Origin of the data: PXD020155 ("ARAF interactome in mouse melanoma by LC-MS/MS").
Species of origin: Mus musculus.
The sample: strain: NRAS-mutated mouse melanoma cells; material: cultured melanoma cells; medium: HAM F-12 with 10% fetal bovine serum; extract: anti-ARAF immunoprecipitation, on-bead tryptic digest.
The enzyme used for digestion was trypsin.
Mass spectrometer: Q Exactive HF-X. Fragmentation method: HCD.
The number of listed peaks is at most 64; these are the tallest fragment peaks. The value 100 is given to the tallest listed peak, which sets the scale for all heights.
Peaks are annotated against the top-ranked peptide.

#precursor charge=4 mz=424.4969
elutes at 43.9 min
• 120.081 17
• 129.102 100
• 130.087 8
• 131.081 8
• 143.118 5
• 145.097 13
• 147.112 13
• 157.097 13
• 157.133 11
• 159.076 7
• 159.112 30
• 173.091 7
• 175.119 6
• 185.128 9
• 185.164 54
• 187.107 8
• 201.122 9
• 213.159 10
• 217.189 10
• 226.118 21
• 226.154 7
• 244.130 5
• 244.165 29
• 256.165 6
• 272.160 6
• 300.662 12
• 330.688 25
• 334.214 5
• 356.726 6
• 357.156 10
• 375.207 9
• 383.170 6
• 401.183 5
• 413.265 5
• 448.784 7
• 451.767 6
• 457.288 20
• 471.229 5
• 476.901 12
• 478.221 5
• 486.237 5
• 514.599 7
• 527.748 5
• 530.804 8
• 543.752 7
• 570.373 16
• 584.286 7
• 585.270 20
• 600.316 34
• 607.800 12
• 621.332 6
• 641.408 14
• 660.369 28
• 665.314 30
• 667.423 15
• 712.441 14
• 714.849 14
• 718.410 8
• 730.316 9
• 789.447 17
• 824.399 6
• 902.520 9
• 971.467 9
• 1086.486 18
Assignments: [(129.102, "y1-H2O"), (130.087, "y1-NH3"), (147.112, "y1"), (356.726, "y7²⁺"), (383.170, "b3-NH3"), (413.265, "y8²⁺"), (448.784, "y9²⁺"), (457.288, "y4"), (471.229, "b4"), (570.373, "y5"), (585.270, "b5"), (641.408, "y6"), (712.441, "y7")]
Top candidate: QRDANLTALAAIGPRK
Assignment confidence: 0.95
Mods: none
Matched intensity: 27%
Protein match: TATA-box binding protein associated factor 4 (Taf4, E9QAP7)
Residues: 958-973
Protein's organism: Mus musculus
Order not fixed by the main ion series: Q1-A4, L6-T7, G13-R15
Likely interfering peptide: GVIVDKDFSHPQMPK, charge 4, m/z 425.22; its peaks: b2 157.097, y2 244.165, y3 375.207, y5 600.316, y7 824.399, y8 971.467